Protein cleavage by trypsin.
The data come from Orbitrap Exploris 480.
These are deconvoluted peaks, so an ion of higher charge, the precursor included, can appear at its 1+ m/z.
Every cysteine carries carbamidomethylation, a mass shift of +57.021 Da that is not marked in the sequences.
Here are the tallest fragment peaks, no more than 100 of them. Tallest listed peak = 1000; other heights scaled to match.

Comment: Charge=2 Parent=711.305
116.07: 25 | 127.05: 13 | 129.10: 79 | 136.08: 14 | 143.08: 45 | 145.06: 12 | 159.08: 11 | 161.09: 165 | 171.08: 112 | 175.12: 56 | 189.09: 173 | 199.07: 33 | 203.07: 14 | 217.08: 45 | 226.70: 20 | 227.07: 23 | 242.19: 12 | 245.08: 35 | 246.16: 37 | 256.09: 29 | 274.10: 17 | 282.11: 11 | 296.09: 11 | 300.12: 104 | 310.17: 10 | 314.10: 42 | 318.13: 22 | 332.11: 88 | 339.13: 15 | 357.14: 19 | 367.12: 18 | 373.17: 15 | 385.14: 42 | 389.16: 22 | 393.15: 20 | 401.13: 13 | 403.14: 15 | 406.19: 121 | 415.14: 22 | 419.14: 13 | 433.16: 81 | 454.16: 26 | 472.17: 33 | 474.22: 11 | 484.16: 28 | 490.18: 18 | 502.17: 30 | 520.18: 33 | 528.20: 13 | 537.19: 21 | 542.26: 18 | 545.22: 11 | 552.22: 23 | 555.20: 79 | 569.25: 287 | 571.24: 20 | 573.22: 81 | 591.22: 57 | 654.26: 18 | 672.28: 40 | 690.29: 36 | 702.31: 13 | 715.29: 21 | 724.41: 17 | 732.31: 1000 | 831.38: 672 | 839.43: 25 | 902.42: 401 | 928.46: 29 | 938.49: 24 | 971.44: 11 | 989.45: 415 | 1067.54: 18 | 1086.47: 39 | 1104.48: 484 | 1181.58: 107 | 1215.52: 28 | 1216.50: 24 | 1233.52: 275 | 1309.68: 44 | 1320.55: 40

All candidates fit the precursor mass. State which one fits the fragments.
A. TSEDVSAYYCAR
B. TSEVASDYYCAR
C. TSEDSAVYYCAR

C; TSEDSAVYYCAR. Counting the matched b and y ions gives 13 for A, 11 for B and 17 for C.

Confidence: 99%
Assigned peaks: 136.08 Imm-Y, 159.08 int SA, 161.09 a2, 171.08 b2-H2O, 175.12 y1, 189.09 b2, 199.07 int SE-H2O, 203.07 int DS, 217.08 int SE, 227.07 int ED-H2O, 245.08 int ED, 246.16 y2, 256.09 int DSA-H2O, 274.10 int DSA, 300.12 b3-H2O, 314.10 int SED-H2O, 318.13 b3, 332.11 int SED, 373.17 int DSAV, 389.16 y3-NH3, 406.19 y3, 415.14 b4-H2O, 419.14 int SEDS, 433.16 b4, 502.17 b5-H2O, 520.18 b5, 552.22 y4-NH3, 569.25 y4, 573.22 b6-H2O, 591.22 b6, 672.28 b7-H2O, 690.29 b7, 715.29 y5-NH3, 732.31 y5, 831.38 y6, 902.42 y7, 971.44 y8-H2O, 989.45 y8, 1086.47 y9-H2O, 1104.48 y9, 1216.50 y10-NH3, 1233.52 y10, 1320.55 y11